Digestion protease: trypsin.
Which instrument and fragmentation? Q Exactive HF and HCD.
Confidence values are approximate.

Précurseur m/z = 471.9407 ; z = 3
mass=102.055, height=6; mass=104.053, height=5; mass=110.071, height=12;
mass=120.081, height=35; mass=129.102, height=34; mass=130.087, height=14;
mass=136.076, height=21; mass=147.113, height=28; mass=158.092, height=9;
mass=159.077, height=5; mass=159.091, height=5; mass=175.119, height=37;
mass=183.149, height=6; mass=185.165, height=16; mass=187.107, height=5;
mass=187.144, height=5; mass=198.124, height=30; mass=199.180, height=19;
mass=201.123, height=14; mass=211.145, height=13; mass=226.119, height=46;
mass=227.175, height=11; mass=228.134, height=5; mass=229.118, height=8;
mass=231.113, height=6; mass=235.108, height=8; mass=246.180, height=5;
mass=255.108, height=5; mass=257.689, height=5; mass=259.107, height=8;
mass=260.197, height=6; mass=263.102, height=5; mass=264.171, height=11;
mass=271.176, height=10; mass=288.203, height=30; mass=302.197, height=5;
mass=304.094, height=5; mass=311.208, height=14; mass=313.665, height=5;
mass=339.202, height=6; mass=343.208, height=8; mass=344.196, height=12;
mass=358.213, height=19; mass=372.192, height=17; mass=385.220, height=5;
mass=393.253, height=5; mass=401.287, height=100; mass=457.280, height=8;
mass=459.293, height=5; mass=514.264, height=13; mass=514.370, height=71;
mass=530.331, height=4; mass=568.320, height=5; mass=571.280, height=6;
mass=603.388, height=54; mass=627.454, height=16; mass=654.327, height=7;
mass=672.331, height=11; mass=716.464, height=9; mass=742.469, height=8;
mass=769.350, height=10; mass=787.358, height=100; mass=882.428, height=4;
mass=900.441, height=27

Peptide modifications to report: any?
No.

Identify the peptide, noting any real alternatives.
- DRIEGTDLIILR - 99%

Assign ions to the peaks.
y1	175.12
y2	288.20
y3	401.29
y4	514.37
y4^2	257.69
y5	627.45
b3	385.22
b4	514.26
b5	571.28
b6	672.33
b7	787.36
b8	900.44
y1-NH3	158.09
y2-NH3	271.18
b2-NH3	255.11
b7-H2O	769.35
b8-H2O	882.43
internal GT	159.08
internal LI-CO	199.18
internal DL-CO	201.12
internal LI	227.18
internal DL	229.12
imm. E	102.06

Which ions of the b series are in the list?
b3, b4, b5, b6, b7 and b8.